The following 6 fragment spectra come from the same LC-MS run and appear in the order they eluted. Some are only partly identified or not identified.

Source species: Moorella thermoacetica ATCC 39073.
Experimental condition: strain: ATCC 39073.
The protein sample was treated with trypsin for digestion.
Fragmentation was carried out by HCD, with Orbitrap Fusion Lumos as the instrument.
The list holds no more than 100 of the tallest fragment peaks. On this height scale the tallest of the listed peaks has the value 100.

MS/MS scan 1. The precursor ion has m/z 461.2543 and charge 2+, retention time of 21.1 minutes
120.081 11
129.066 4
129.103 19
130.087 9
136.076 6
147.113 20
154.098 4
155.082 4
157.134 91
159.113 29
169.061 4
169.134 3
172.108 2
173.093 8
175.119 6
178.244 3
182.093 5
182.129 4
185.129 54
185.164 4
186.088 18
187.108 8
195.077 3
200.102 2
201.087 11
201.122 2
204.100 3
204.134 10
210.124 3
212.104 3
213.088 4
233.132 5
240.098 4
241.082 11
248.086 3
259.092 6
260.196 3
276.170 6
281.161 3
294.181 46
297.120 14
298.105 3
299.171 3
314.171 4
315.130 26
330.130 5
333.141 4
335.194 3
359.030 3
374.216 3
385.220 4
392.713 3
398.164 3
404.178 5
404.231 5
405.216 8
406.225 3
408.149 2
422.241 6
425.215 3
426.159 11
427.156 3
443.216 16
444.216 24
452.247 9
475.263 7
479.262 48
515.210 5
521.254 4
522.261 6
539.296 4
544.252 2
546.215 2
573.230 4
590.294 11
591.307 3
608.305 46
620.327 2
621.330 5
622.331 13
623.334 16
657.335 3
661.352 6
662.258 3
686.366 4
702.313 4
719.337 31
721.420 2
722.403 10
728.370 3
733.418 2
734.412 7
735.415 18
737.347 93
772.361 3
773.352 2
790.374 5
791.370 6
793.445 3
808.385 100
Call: QAVFTAQR at M+1 (0.55) or something unlisted (0.45)
Observed mass: 920.494 Da (M+1 peak)
Annotated peaks:
623.334,y5 M+1
622.331,y5
120.081,immonium F
475.263,y4
175.119,y1
182.093,b2-H2O
374.216,y3
281.161,b3-H2O
299.171,b3
728.370,b7-H2O
172.108,a2
200.102,b2

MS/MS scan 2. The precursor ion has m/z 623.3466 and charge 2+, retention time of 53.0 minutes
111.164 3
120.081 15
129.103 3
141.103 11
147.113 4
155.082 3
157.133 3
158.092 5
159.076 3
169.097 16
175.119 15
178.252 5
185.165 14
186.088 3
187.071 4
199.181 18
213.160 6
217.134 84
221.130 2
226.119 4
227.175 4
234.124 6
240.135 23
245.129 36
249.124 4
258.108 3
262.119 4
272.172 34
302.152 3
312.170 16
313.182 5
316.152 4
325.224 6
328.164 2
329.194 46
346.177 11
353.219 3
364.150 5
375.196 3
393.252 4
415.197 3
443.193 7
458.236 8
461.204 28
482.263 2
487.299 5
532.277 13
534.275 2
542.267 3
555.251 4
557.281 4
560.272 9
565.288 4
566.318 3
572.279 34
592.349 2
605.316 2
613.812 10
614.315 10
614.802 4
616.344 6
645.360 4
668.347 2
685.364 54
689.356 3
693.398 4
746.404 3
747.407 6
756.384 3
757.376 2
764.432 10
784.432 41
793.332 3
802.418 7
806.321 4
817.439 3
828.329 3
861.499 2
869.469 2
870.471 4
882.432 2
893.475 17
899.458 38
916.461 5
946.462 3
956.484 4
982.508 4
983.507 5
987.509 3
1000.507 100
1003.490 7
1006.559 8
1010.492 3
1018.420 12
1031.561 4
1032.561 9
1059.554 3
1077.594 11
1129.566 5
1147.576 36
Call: PAAIEATAQFVK (0.99)
Theoretical neutral mass: 1244.6765 Da
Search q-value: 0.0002
Observed mass: 1244.679 Da
Annotated peaks:
1000.507,b10
240.135,b3
893.475,y8
169.097,b2
120.081,immonium F
141.103,a2
1077.594,y10
764.432,y7
1006.559,y9
747.407,y7-NH3
325.224,a4
983.507,b10-H2O M+1
147.113,y1
982.508,b10-H2O
693.398,y6
393.252,y3
129.103,y1-H2O
353.219,b4
482.263,b5
592.349,y5

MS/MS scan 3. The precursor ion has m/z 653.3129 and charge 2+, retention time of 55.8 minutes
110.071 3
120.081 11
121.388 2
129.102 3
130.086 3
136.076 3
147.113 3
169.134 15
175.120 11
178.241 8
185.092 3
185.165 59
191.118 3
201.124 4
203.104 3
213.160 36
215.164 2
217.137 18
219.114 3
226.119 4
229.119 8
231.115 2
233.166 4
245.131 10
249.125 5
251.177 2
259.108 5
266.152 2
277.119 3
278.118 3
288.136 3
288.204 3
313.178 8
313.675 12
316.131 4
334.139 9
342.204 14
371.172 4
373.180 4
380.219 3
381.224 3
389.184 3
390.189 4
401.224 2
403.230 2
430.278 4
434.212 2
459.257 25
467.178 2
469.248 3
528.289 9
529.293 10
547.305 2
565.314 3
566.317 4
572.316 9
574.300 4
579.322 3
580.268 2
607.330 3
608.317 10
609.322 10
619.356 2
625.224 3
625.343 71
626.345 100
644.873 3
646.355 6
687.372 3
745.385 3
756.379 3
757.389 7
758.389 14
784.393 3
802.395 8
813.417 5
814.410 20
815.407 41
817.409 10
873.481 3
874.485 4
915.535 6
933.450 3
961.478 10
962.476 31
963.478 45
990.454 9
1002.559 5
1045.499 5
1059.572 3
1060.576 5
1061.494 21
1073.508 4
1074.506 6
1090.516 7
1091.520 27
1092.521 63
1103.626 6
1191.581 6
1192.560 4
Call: LMAGMDLDPQSK (0.85) or something unlisted (0.15)
Theoretical neutral mass: 1304.6105 Da
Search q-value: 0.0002
Observed mass: 1304.611 Da
Annotated peaks:
459.257,y4
1061.494,y10
217.137,a2
245.131,b2
990.454,y9
802.395,y7
129.102,y1-H2O
687.372,y6
784.393,y7-H2O
147.113,y1
130.086,y1-NH3

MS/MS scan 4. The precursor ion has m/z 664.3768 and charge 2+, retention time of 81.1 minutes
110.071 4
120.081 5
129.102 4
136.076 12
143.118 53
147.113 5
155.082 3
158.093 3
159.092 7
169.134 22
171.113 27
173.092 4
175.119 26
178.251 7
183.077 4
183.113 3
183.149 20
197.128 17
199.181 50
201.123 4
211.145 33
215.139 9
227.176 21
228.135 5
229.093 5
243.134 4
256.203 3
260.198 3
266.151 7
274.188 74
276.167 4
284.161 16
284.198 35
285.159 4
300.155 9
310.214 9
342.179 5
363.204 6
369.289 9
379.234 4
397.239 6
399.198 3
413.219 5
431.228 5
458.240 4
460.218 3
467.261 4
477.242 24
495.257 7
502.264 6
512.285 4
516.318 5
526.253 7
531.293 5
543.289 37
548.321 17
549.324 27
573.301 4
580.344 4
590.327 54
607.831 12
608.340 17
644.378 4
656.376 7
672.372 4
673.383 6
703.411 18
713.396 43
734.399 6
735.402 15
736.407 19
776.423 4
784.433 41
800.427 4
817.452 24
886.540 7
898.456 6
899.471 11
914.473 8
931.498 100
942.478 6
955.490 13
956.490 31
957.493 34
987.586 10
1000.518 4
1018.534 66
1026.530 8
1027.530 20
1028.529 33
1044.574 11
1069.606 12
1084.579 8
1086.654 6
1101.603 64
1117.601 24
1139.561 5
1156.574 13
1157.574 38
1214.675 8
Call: LPVSFAGLPGDVR (0.90)
Theoretical neutral mass: 1326.7296 Da
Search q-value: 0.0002
Observed mass: 1326.739 Da
Annotated peaks:
931.498,y9
274.188,y2
1018.534,y10
713.396,y7
784.433,y8
543.289,y5
211.145,b2
175.119,y1
1117.601,y11
183.149,a2
284.161,int. PVS
607.831,y12 2+
310.214,b3
914.473,y9-NH3
656.376,y6
266.151,int. PVS-H2O
502.264,int. PVSFA
431.228,int. PVSF
120.081,immonium F
672.372,b7
379.234,b4-H2O
644.378,a7
1000.518,y10-H2O
158.093,y1-NH3

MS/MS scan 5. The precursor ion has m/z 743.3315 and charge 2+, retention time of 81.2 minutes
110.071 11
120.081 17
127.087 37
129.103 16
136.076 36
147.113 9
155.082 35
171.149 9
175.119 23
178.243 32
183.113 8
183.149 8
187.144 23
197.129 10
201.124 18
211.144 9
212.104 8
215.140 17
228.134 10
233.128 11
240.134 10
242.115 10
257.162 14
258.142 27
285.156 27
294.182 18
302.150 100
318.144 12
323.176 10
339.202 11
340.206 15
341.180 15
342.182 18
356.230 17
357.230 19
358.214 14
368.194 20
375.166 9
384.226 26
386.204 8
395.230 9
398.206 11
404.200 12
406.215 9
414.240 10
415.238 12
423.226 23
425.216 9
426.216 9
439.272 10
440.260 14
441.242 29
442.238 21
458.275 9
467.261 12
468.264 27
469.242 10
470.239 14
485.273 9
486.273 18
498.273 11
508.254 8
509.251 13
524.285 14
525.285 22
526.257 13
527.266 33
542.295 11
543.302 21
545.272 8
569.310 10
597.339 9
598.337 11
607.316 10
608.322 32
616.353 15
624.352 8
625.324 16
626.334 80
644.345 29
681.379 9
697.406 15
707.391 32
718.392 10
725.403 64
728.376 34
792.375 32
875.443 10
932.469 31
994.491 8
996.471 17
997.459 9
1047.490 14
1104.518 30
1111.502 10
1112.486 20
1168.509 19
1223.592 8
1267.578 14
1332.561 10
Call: GPYGN[Deamidated]GFPLEM[Oxidation]MR (0.35) or GPYGN[Deamidated]GFPLEMM[Oxidation]R (0.25) or something unlisted (0.40)
The site of the modification is ambiguous.
Observed mass: 1484.648 Da
Annotated peaks under the best match:
127.087,a2
136.076,immonium Y
155.082,b2
728.376,y6-CH4SO
792.375,y6
932.469,y8-CH4SO
1104.518,y10-CH4SO
175.119,y1
1168.509,y10
996.471,y8
120.081,immonium F
1047.490,y9-CH4SO
1267.578,y11-CH4SO
318.144,b3
1111.502,y9
875.443,y7-CH4SO
375.166,b4

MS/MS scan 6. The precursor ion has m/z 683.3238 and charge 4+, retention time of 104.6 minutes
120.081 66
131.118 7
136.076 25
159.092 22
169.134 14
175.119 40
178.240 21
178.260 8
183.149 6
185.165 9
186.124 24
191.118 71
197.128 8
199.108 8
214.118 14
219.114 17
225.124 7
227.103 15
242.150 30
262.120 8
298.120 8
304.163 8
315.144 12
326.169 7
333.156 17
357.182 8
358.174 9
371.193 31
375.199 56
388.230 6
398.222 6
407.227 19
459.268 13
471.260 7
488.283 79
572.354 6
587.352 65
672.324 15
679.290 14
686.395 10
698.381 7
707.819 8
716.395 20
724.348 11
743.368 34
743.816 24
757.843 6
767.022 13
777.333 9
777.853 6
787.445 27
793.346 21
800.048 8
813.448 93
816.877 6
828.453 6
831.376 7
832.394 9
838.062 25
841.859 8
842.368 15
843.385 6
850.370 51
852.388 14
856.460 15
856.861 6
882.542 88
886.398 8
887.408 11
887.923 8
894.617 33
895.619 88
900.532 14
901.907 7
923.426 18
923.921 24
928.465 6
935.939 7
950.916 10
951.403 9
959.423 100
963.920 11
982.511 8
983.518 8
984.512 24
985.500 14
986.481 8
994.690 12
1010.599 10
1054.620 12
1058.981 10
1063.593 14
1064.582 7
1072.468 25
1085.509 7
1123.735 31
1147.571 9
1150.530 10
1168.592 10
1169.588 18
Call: none found
Observed mass: 2729.266 Da